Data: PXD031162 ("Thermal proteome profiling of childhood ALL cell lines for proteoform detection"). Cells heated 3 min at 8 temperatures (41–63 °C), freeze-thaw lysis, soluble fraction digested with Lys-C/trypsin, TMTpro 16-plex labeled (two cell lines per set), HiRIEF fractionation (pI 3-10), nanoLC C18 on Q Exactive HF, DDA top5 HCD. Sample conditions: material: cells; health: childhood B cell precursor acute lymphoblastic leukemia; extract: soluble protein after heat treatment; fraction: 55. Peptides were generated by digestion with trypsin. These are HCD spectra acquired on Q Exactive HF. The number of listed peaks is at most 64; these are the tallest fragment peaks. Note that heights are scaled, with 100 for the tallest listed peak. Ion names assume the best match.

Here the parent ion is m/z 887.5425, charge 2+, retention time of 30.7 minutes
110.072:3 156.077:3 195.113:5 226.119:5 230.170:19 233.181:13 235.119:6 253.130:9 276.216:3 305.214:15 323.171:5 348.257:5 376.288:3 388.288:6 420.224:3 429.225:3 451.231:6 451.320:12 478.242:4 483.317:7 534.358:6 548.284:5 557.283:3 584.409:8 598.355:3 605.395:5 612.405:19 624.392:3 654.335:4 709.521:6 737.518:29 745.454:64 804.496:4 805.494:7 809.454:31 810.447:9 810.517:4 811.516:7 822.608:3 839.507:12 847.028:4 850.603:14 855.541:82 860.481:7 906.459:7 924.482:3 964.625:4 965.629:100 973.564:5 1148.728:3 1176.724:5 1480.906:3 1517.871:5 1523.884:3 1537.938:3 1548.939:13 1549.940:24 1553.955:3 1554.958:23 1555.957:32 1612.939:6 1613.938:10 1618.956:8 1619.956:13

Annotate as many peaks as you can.
cleaved tag 305.214
y1+ 451.320
y2-CH4SO+ 534.358
y2+ 598.355
a1+ 709.521
b1+ 737.518
y4-CH4SO+ 745.454
y4+ 809.454
a2+ 822.608
b2+ 850.603
parent-CH4SO++ 855.541
y5-CH4SO+ 860.481
y5+ 924.482
b3+ 965.629
y6-CH4SO+ 973.564
a5+ 1148.728
b5+ 1176.724

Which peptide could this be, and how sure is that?
[+304.2071]-K[+304.2071]IDPNM[+15.9949]K[+304.2071] - 0.98

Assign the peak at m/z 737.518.
Peak at m/z 737.518, assigned b1+: the first residue (K), charge 1+.

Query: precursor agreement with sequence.
+3.6 ppm, based on a calculated m/z of 887.5393.

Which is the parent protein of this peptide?
Cytoplasmic dynein 1 light intermediate chain 1 (DYNC1LI1, Q9Y6G9), residues 429 to 435.

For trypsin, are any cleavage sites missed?
The sequence shows 1: after K1.